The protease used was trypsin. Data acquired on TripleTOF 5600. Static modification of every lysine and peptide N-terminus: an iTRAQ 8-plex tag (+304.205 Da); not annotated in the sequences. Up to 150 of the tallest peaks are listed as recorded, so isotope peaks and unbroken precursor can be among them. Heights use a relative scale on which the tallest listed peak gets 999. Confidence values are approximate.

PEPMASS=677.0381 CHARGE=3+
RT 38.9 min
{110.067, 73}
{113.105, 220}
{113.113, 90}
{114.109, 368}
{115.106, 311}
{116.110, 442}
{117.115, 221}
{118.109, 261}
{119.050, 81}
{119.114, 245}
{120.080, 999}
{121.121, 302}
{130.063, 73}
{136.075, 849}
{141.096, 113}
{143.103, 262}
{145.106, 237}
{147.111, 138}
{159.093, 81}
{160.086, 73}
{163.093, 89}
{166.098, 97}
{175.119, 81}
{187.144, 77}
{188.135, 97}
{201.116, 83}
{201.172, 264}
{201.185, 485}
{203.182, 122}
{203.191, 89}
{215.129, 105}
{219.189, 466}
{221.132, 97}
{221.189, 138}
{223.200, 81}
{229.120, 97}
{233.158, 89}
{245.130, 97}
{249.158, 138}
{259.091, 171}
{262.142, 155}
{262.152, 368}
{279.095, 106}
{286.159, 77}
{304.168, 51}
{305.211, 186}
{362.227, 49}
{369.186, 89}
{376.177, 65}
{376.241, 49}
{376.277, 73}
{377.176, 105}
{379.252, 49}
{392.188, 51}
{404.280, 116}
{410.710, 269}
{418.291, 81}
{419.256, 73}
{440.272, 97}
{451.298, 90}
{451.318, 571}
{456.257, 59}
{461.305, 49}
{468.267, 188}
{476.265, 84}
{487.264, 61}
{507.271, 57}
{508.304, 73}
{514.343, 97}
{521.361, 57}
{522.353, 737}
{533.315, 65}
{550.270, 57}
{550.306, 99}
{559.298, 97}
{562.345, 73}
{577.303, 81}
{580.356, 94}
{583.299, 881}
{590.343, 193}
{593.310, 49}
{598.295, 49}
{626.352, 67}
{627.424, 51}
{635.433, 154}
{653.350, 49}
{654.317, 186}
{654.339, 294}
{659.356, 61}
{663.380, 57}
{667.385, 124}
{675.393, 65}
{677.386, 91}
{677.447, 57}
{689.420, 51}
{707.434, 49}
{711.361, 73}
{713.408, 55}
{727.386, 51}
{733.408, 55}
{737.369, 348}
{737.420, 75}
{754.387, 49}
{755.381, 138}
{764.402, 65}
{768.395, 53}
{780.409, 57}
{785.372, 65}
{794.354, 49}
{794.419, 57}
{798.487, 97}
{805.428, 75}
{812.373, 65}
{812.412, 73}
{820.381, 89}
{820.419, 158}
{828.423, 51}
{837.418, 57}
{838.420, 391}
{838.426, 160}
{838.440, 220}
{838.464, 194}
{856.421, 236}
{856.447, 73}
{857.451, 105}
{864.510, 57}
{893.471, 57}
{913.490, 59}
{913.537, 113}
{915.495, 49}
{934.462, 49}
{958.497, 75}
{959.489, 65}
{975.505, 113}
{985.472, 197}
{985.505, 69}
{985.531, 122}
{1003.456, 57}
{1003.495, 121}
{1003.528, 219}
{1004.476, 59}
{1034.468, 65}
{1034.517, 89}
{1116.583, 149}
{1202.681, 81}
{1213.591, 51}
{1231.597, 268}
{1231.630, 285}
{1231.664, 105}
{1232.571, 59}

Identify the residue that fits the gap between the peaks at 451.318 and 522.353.
They sit 71.035 apart, and that matches alanine (A) (residue mass 71.037).

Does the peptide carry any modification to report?
None.

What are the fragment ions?
451.318 [y1], 522.353 [y2], 635.433 [y3], 798.487 [y4], 913.537 [y5], 468.267 [b1], 583.299 [b2], 654.339 [b3], 755.381 [b4], 856.447 [b5], 1003.495 [b6], 1116.583 [b7], 1231.630 [b8], 737.369 [b4-H2O], 838.426 [b5-H2O], 985.505 [b6-H2O], 1213.591 [b8-H2O], 440.272 [a1], 626.352 [a3], 727.386 [a4], 975.505 [a6], 136.075 [Imm-Y], 305.211 [intact tag], 113.105 [tag reporter], 113.113 [tag reporter], 114.109 [tag reporter], 115.106 [tag reporter], 116.110 [tag reporter], 117.115 [tag reporter], 118.109 [tag reporter], 119.114 [tag reporter], 121.121 [tag reporter]

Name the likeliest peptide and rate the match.
YDATTFIDYIAK (very strong, 99%)